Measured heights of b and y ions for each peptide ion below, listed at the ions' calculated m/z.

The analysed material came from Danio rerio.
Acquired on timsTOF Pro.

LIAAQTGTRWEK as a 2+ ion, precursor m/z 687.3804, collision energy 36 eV
(227.175, 0.32)[b2] (298.213, 0.67)[b3] (369.250, 0.64)[b4] (462.235, 0.27)[y3] (497.308, 0.58)[b5] (598.356, 0.36)[b6] (618.336, 0.21)[y4] (655.377, 0.36)[b7] (719.383, 0.25)[y5] (776.405, 0.33)[y6]
(877.453, 1.00)[y7] (912.526, 0.31)[b9] (1005.511, 0.39)[y8] (1076.548, 0.17)[y9] (1098.605, 0.36)[b10] (1147.585, 0.35)[y10] (1227.648, 0.33)[b11]

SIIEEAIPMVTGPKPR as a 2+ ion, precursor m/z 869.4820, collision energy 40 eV
(201.123, 0.05)[b2] (272.172, 0.08)[y2] (314.207, 0.14)[b3] (400.267, 0.09)[y3] (443.250, 0.11)[b4] (497.319, 0.04)[y4] (554.341, 0.10)[y5] (572.293, 0.09)[b5] (643.330, 0.26)[b6] (655.389, 0.13)[y6]
(754.457, 0.08)[y7] (756.414, 0.22)[b7] (885.497, 0.04)[y8] (982.550, 1.00)[y9] (984.507, 0.03)[b9] (1095.634, 0.05)[y10] (1166.671, 0.09)[y11] (1295.714, 0.03)[y12] (1424.757, 0.08)[y13]

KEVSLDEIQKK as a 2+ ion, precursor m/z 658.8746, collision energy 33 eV
(258.145, 0.36)[b2] (357.213, 0.79)[b3] (403.266, 0.70)[y3] (444.245, 0.35)[b4] (516.350, 0.17)[y4] (557.329, 0.56)[b5] (645.393, 0.58)[y5] (672.356, 0.52)[b6] (760.420, 0.15)[y6] (801.399, 0.58)[b7]
(873.504, 1.00)[y7] (914.483, 0.35)[b8] (960.536, 0.56)[y8] (1042.542, 0.65)[b9] (1059.604, 0.65)[y9] (1188.647, 0.17)[y10]

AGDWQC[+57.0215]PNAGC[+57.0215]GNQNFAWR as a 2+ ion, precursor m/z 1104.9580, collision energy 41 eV
(361.198, 1.00)[y2] (430.172, 0.51)[b4] (432.235, 0.97)[y3] (558.231, 0.90)[b5] (579.304, 0.40)[y4] (693.347, 0.39)[y5] (718.261, 0.69)[b6] (815.314, 0.47)[b7] (821.405, 0.51)[y6] (929.357, 0.28)[b8]
(935.448, 0.40)[y7] (992.470, 0.32)[y8] (1000.394, 0.37)[b9] (1057.416, 0.33)[b10] (1152.500, 0.09)[y9] (1209.522, 0.44)[y10] (1217.446, 0.24)[b11] (1280.559, 0.09)[y11] (1491.655, 0.27)[y13] (1516.569, 0.09)[b14]
(1651.685, 0.10)[y14]

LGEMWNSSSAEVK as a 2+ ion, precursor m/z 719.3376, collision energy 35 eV
(246.181, 0.31)[y2] (300.155, 1.00)[b3] (375.224, 0.36)[y3] (431.196, 0.34)[b4] (446.261, 0.28)[y4] (533.293, 0.34)[y5] (617.275, 0.20)[b5] (620.325, 0.48)[y6] (707.357, 0.24)[y7] (731.318, 0.09)[b6]
(818.350, 0.22)[b7] (821.400, 0.41)[y8] (992.414, 0.27)[b9] (1007.479, 0.49)[y9] (1138.520, 0.13)[y10]

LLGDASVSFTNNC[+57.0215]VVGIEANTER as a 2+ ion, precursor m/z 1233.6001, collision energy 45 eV
(304.162, 0.42)[y2] (405.209, 0.43)[y3] (470.261, 0.38)[b5] (519.252, 1.00)[y4] (557.293, 0.33)[b6] (590.289, 0.77)[y5] (656.361, 0.96)[b7] (719.332, 0.82)[y6] (743.393, 0.27)[b8] (832.416, 0.25)[y7]
(889.437, 0.68)[y8] (890.462, 0.27)[b9] (988.506, 0.13)[y9] (991.509, 0.67)[b10] (1087.574, 0.23)[y10] (1577.763, 0.11)[b15]

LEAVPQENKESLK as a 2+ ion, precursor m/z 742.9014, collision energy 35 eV
(243.134, 0.44)[b2] (260.197, 0.15)[y2] (314.171, 1.00)[b3] (347.229, 0.14)[y3] (413.239, 0.21)[b4] (476.271, 0.17)[y4] (604.366, 0.08)[y5] (718.409, 0.06)[y6] (767.393, 0.07)[b7] (847.452, 0.14)[y7]
(975.511, 0.03)[y8] (1072.563, 0.47)[y9] (1138.574, 0.03)[b10] (1171.632, 0.04)[y10] (1242.669, 0.14)[y11]

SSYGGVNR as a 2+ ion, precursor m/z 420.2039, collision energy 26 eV
(289.162, 0.04)[y2] (388.230, 0.04)[y3] (395.156, 0.02)[b4] (445.252, 0.16)[y4] (502.273, 1.00)[y5] (665.337, 0.27)[y6] (752.369, 0.03)[y7]

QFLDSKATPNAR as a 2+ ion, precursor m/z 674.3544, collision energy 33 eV
(276.134, 0.59)[b2] (389.218, 0.36)[b3] (457.252, 1.00)[y4] (558.299, 0.72)[y5] (591.277, 0.64)[b5] (629.337, 0.61)[y6] (719.372, 0.41)[b6] (757.432, 0.48)[y7] (790.409, 0.33)[b7] (891.457, 0.54)[b8]
(959.490, 0.42)[y9] (1072.575, 0.36)[y10]

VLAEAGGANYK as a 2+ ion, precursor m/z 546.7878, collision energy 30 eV
(213.160, 0.18)[b2] (284.197, 0.32)[b3] (310.176, 0.45)[y2] (413.239, 0.35)[b4] (424.219, 0.31)[y3] (552.278, 0.37)[y5] (609.299, 0.34)[y6] (680.336, 0.19)[y7] (809.379, 1.00)[y8] (880.416, 0.40)[y9]
(993.500, 0.31)[y10]